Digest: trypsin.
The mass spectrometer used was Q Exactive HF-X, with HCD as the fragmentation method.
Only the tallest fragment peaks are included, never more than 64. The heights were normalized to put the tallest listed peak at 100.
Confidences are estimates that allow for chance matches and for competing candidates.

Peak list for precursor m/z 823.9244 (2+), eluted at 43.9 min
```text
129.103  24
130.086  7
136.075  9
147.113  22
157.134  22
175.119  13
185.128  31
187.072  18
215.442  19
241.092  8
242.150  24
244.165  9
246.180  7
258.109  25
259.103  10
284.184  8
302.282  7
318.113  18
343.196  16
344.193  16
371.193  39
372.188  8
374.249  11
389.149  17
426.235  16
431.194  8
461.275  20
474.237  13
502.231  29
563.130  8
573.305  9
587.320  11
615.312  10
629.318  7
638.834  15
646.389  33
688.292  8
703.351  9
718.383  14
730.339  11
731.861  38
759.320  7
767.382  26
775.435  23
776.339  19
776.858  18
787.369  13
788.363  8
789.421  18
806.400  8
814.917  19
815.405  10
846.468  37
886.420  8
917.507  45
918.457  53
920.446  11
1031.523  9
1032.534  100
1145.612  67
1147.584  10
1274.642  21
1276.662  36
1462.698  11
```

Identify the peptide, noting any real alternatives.
LAGEMLDAAEGKGSAVK
Estimated confidence: 99%
Other contenders: nothing close

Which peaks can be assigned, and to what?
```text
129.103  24 y1-H2O+
130.086  7 y1-NH3+
136.075  9 none
147.113  22 y1+
157.134  22 a2+
175.119  13 none
185.128  31 b2+
187.072  18 GE internal
215.442  19 none
241.092  8 none
242.150  24 b3+
244.165  9 none
246.180  7 y2+
258.109  25 AGE internal
259.103  10 none
284.184  8 none
302.282  7 none
318.113  18 GEM internal
343.196  16 a4+
344.193  16 KGSA internal
371.193  39 b4+
372.188  8 EGKG internal
374.249  11 none
389.149  17 AGEM internal
426.235  16 none
431.194  8 GEML internal
461.275  20 y5+
474.237  13 a5+
502.231  29 b5+
563.130  8 none
573.305  9 y12++
587.320  11 a6+
615.312  10 b6+
629.318  7 none
638.834  15 y13++
646.389  33 y7+
688.292  8 none
703.351  9 y14++
718.383  14 none
730.339  11 b7+
731.861  38 y15++
759.320  7 none
767.382  26 y16++
775.435  23 y8+
776.339  19 none
776.858  18 none
787.369  13 none
788.363  8 none
789.421  18 none
806.400  8 none
814.917  19 parent-H2O++
815.405  10 parent-NH3++
846.468  37 y9+
886.420  8 none
917.507  45 y10+
918.457  53 none
920.446  11 none
1031.523  9 none
1032.534  100 y11+
1145.612  67 y12+
1147.584  10 none
1274.642  21 none
1276.662  36 y13+
1462.698  11 y15+
```

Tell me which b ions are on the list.
b2, b3, b4, b5, b6 and b7.

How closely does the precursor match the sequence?
Error in ppm: -0.2 (calculated m/z 823.9245).

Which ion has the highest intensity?
At m/z 1032.534: y11+, corresponding to the last 11 residues (DAAEGKGSAVK), charge 1+.

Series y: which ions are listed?
y1, y2, y5, y7, y8, y9, y10, y11, y12, y13, y14, y15 and y16.